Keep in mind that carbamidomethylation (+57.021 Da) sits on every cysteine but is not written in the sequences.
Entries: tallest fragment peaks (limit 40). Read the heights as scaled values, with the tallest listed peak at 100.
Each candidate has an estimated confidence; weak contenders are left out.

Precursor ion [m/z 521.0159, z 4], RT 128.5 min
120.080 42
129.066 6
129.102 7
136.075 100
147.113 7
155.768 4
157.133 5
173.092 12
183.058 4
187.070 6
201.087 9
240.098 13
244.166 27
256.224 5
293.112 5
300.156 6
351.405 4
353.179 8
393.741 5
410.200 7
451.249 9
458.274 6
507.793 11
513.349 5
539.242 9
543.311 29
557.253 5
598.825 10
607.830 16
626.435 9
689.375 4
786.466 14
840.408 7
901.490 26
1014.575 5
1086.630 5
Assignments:
- y(1), 147.113
- y(2), 244.166
- y(4), 513.349
- y(5), 626.435
- y(6), 786.466
- y(6) 2+, 393.741
- y(7), 901.490
- y(7) 2+, 451.249
- y(8), 1014.575
- y(8) 2+, 507.793
- y(9) 2+, 543.311
- y(10) 2+, 607.830
- b(5), 557.253
- y(1)-H2O, 129.102
- y(10)-H2O 2+, 598.825
- b(2)-H2O, 240.098
- b(3)-H2O, 353.179
- b(4)-H2O, 410.200
- b(5)-H2O, 539.242
- int. EA-CO, 173.092
- int. GE, 187.070
- int. EA, 201.087
- int. YE, 293.112
- int. LGE, 300.156
- immonium F, 120.080
- immonium Y, 136.075
ID: EQLGEFYEALDCLRIPK (secure, 99%)
Error: +2.2 ppm | Explained intensity: 89% | Bonds covered: 10 of 16 | Protein: Alpha-1-acid glycoprotein 1 (ORM1, P02763) | Observed mass: 2080.034 Da | Order not shown by the fragments: E1-E5, F6-Y7, R14-I15

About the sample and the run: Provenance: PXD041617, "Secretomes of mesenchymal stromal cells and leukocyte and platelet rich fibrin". Sample organism: Homo sapiens. The sample: material: L-PRF conditioned medium; extract: conditioned medium, 3 kDa ultrafiltration. Enzyme used for proteolysis: trypsin. Acquisition details: instrument LTQ Orbitrap Elite, fragmentation HCD.